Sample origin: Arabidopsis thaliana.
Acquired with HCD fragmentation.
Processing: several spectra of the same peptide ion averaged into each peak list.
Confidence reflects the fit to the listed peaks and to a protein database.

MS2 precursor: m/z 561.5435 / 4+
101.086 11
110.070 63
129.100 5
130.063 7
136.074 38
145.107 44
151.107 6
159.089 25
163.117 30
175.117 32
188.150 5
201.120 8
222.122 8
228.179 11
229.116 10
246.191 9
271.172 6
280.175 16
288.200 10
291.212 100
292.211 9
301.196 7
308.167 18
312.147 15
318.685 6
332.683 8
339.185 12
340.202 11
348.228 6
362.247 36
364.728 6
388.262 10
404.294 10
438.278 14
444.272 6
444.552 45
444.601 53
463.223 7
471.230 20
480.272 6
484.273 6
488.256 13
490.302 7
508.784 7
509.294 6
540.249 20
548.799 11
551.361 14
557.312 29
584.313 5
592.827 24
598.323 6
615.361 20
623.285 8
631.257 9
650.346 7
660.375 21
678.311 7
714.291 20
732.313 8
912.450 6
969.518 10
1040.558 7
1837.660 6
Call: [+144.1021]-YYC[+57.0215]TVIDAPGHRDFIK[+144.1021] - 99%
Formula: C97[13C]6H155N25[15N]2O27S; Cleavages seen: 12 of 15
Peak labels:
ion	m/z
immonium H	110.070
immonium Y	136.074
whole tag	145.107
a(1)+	280.175
y(1)+	291.212
y(1)+ isotope	292.211
b(1)+	308.167
y(2)+	404.294
b(2)+	471.230
y(6)++	480.272
y(7)++	508.784
y(7)++ isotope	509.294
y(8)-NH3++	548.799
y(3)+	551.361
y(8)++	557.312
y(9)-NH3++	584.313
y(9)++	592.827
b(3)+	631.257
y(10)++	650.346
b(4)-H2O+	714.291
b(4)+	732.313